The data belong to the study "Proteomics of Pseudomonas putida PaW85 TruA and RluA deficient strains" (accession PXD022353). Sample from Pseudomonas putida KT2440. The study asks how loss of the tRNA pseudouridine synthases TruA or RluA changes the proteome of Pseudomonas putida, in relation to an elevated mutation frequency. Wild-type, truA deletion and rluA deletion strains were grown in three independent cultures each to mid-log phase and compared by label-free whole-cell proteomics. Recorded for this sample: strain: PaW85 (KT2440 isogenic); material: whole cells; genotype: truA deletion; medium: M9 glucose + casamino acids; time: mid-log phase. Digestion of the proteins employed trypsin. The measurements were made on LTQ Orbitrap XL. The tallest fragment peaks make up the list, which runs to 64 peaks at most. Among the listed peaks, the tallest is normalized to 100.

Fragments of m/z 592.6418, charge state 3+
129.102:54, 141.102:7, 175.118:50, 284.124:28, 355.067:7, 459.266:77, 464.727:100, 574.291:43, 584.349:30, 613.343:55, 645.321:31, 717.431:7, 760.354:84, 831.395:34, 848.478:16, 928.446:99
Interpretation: AKVALFSMPADADGVQR
Assignment confidence: firm
Modified residues: none
Calculated monoisotopic mass: 1774.9036 Da
Cleavages seen: 8 of 16
Taxon: Pseudomonas putida
Precursor neutral mass: 1774.904 Da
Order not shown by the fragments: A1-S7, G14-Q16
Peak annotations:
- b3-H2O 2+, 141.102
- y1, 175.118
- internal-PAD, 284.124
- y4, 459.266
- y9 2+, 464.727
- y5, 574.291
- y6, 645.321
- b7, 717.431
- y7, 760.354
- y8, 831.395
- b8, 848.478
- y9, 928.446